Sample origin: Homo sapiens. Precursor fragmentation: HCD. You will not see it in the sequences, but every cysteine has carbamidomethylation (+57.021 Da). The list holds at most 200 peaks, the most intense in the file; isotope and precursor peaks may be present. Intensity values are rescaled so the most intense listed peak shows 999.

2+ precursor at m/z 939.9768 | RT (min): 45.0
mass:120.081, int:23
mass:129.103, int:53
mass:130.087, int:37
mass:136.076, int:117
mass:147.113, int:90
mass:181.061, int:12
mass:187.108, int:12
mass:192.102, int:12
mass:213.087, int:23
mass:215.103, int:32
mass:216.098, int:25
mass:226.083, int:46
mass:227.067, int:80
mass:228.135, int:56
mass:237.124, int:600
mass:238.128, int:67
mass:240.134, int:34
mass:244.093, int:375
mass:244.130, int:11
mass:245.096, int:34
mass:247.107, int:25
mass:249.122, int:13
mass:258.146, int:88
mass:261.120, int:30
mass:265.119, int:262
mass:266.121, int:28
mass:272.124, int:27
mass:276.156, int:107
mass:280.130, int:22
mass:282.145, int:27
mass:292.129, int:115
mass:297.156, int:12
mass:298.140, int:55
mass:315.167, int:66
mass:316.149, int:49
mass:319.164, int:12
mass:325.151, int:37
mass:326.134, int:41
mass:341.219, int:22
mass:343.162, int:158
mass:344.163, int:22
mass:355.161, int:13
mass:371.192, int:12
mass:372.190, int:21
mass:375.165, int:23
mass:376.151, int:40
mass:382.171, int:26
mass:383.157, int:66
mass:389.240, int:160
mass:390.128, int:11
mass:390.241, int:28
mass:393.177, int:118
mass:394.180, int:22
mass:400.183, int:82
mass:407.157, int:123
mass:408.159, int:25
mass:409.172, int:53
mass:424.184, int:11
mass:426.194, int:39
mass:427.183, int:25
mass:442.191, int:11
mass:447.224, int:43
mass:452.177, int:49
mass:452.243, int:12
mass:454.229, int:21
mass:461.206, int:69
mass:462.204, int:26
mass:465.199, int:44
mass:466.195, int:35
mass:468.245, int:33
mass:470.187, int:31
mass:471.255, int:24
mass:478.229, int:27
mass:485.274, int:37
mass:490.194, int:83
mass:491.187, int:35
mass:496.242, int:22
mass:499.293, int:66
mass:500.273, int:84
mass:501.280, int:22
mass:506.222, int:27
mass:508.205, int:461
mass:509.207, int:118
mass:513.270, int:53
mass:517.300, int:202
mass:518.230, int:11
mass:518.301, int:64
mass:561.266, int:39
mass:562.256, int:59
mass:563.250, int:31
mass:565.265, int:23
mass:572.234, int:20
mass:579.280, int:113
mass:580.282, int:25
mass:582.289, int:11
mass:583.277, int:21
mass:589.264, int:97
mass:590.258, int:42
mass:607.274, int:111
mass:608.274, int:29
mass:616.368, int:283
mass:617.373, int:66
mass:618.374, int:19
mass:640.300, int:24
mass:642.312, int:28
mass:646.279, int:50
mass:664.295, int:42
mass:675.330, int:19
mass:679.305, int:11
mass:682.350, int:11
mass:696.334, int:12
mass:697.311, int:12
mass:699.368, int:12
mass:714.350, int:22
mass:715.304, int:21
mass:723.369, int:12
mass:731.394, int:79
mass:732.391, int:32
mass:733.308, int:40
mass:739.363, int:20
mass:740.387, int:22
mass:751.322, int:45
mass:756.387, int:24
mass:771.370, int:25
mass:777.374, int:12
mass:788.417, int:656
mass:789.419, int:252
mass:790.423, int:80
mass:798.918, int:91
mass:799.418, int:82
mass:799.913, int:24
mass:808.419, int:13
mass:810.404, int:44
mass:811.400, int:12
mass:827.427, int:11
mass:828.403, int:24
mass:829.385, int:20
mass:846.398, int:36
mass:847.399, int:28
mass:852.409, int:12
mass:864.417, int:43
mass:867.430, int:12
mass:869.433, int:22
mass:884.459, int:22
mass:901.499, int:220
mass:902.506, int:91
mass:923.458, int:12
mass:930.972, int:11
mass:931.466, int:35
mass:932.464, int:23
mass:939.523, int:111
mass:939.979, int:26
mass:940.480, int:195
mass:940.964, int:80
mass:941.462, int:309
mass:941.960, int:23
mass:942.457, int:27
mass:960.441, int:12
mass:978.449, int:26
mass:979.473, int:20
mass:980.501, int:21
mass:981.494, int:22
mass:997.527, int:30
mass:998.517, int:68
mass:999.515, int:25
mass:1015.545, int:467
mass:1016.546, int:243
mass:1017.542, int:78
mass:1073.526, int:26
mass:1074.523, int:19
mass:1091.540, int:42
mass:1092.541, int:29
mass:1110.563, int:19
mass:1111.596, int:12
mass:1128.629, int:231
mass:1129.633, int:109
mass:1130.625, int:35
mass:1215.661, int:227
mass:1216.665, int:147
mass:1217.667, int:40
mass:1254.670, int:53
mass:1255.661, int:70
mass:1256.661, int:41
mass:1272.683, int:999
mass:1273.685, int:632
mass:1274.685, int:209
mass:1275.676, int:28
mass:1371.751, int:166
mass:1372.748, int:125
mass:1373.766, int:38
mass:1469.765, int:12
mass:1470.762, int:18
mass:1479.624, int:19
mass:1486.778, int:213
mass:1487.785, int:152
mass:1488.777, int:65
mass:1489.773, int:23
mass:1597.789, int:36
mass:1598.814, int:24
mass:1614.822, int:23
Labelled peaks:
129.103	y1-18
130.087	y1-17
136.076	Imm-Y
147.113	y1
187.108	internal DV-28
215.103	internal DV
216.098	internal QD-28
228.135	internal LN
237.124	a2
238.128	a2 13C
244.093	internal QD
244.130	internal VGS
245.096	internal QD 13C
247.107	b2-18
258.146	y2-18
265.119	b2
266.121	b2 13C
272.124	internal DVG
276.156	y2
292.129	internal YQ
297.156	internal SLN-18
315.167	internal SLN
341.219	internal LNI
343.162	internal QDV
344.163	internal QDV 13C
371.192	internal QLE
372.190	internal GSLN
375.165	b3-18
376.151	b3-17
389.240	y3
390.241	y3 13C
393.177	b3
394.180	b3 13C
400.183	internal QDVG
407.157	internal YQD
408.159	internal YQD 13C
490.194	b4-18
499.293	y4-18
500.273	y4-17
501.280	y4-17 13C
506.222	internal YQDV
508.205	b4
509.207	b4 13C
517.300	y4
518.301	y4 13C
579.280	a5
580.282	a5 13C
589.264	b5-18
607.274	b5
608.274	b5 13C
616.368	y5
617.373	y5 13C
618.374	y5 13C2
646.279	b6-18
664.295	b6
731.394	y6
751.322	b7
788.417	y7
789.419	y7 13C
790.423	y7 13C2
798.918	y15-18(2+)
799.418	y15-18(2+) 13C
799.913	y15-18(2+) 13C2
846.398	b8-18
847.399	b8-18 13C
864.417	b8
901.499	y8
902.506	y8 13C
930.972	precursor-18(2+)
931.466	precursor-17(2+)
939.979	precursor(2+)
960.441	b9-18
978.449	b9
997.527	y9-18
998.517	y9-17
999.515	y9-17 13C
1015.545	y9
1016.546	y9 13C
1017.542	y9 13C2
1073.526	b10-18
1074.523	b10-18 13C
1091.540	b10
1092.541	b10 13C
1111.596	y10-17
1128.629	y10
1129.633	y10 13C
1215.661	y11
1216.665	y11 13C
1217.667	y11 13C2
1254.670	y12-18
1255.661	y12-17
1256.661	y12-17 13C
1272.683	y12
1273.685	y12 13C
1274.685	y12 13C2
1371.751	y13
1372.748	y13 13C
1469.765	y14-17
1470.762	y14-17 13C
1486.778	y14
1487.785	y14 13C
1488.777	y14 13C2
1489.773	y14 13C3
Match: TYQDVGSLNIGDVQLEK
Chance of being right: 99%
PTMs: none; Error: +1.1 ppm; Explained intensity: 78%; Protein: B-cell antigen receptor complex-associated protein alpha chain (CD79A, P11912); Species: Homo sapiens